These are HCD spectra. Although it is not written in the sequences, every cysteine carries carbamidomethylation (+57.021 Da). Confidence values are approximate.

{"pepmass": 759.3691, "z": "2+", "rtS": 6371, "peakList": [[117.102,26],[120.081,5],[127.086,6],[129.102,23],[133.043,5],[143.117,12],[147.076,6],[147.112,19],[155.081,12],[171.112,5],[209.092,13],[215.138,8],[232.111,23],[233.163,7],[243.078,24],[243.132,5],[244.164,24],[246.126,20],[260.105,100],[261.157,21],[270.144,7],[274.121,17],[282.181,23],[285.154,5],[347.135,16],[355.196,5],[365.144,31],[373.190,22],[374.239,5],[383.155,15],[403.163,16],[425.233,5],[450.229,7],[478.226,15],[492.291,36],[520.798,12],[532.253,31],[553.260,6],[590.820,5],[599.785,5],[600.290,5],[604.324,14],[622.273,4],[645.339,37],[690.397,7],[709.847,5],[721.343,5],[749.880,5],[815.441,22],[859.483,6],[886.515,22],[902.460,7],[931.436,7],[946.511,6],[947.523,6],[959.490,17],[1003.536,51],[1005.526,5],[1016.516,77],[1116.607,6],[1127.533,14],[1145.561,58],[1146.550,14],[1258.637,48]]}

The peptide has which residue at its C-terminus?
That is lysine (K).

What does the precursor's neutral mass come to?
With 1.00728 as the proton mass, (m/z − 1.00728) × 2 = 1516.724 Da.

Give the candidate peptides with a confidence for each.
VCLEGGSGIICQPK [90%]

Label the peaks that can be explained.
| m/z | ion |
|---|---|
| 260.105 | b2 |
| 1016.516 | y10 |
| 1145.561 | y11 |
| 1258.637 | y12 |
| 645.339 | y5 |
| 532.253 | y4 |
| 244.164 | y2 |
| 129.102 | y1-H2O |
| 232.111 | a2 |
| 373.190 | b3 |
| 815.441 | y7 |
| 246.126 | internal CL-CO |
| 147.112 | y1 |
| 274.121 | internal CL |
| 959.490 | y9 |
| 403.163 | internal CLE |
| 1127.533 | y11-H2O |
| 143.117 | internal GI-CO |
| 215.138 | internal LE-CO |
| 902.460 | y8 |
| 243.132 | internal LE |
| 709.847 | y13 2+ |
| 355.196 | y3-NH3 |
| 171.112 | internal GI |
| 133.043 | imm. C(cam) |
Probable second peptide in the scan: EPSSLGSVGVTEINK, 2+, precursor 758.89. Ions: y2 261.157, y3 374.239, y5 604.324, y8 859.483, y9 946.511, y10 1003.536